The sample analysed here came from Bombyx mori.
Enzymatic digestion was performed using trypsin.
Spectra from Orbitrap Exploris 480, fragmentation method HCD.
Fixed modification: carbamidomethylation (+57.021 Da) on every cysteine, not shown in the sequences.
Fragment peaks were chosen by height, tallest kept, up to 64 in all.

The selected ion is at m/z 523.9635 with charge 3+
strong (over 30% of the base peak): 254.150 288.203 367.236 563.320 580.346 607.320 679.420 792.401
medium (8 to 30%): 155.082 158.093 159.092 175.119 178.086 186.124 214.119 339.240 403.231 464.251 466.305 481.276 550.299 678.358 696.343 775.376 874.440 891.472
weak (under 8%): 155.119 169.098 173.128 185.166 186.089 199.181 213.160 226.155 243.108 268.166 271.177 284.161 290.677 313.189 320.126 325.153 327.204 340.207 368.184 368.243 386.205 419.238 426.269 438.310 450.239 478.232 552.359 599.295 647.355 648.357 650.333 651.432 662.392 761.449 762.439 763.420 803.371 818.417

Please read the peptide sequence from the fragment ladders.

The uncharged mass of the precursor at m/z 523.9635 (3+) is 1568.869 Da.

Reading the y ions from the C-terminus, with water plus a proton (19.018) as the start:
y1 175.119: +156.101 = R
y2 288.203: +113.084 = L/I
y3 403.231: +115.028 = D
y4 550.299: +147.068 = F
y5 607.320: +57.021 = G
y6 678.358: +71.038 = A
y7 792.401: +114.043 = N
y8 891.472: +99.071 = V
Last y ion to MH+: 678.40 = an open gap

Series: b; read from: N-terminus; start: a proton (1.007):
b2 155.082: +154.075 = a gap that may be G + P (this step gives no order)
b3 254.150: +99.068 = V
b4 367.236: +113.086 = L/I
b5 466.305: +99.069 = V
b6 580.346: +114.041 = N
b7 679.420: +99.074 = V

Putting the steps together: {154.075}VLVNVVNAGFDLR. This is not a full sequence. Each L may be isoleucine.

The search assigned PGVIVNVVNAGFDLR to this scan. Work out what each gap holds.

PG weighs 154.074, for the gap of 154.075.
Total: 1568.867 Da calculated, 1568.869 Da from the precursor.

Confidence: very high
Interpreted peaks: y1 (175.119), y2 (288.203), y3 (403.231), y4 (550.299), y5 (607.320), y6 (678.358), y7 (792.401), y8 (891.472), b2 (155.082), b3 (254.150), b4 (367.236), b5 (466.305), b6 (580.346), b7 (679.420), y1-NH3 (158.093), y2-NH3 (271.177), y3-NH3 (386.205), y7-NH3 (775.376), y8-NH3 (874.440), b6-NH3 (563.320), b7-NH3 (662.392), b8-NH3 (761.449), a3 (226.155), a4 (339.240), a5 (438.310), int(VI-CO) (185.166), int(NA) (186.089), int(VN-CO) (186.124), int(VI) (213.160), int(VN) (214.119), int(NAG) (243.108), int(VNV) (313.189), int(GFD) (320.126), int(IVN) (327.204), int(VIVN) (426.269)